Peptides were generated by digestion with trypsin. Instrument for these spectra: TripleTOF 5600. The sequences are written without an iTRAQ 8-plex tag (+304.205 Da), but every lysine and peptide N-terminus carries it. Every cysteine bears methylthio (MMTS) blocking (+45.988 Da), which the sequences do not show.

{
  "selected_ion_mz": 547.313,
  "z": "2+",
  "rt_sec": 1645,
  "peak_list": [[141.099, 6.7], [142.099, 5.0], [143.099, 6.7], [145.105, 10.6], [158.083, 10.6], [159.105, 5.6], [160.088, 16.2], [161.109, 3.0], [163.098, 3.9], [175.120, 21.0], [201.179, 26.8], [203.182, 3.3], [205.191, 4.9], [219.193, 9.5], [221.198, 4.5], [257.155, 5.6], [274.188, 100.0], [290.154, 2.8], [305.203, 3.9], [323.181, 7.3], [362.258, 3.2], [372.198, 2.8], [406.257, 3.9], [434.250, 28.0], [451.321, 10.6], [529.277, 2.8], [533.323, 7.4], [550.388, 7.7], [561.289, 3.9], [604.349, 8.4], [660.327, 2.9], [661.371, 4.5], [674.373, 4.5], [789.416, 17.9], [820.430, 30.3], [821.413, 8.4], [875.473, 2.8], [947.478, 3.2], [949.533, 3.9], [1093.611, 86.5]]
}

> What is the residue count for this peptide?
Number of residues: 7.

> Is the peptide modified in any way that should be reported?
The answer is no.

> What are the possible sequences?
* EVATDVR | 0.95

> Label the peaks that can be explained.
175.120 -> y1, 274.188 -> y2, 561.289 -> y5, 434.250 -> b1, 533.323 -> b2, 604.349 -> b3, 820.430 -> b5, 257.155 -> y2-NH3, 406.257 -> a1, 1093.611 -> precursor

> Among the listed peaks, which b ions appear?
b1, b2, b3 and b5.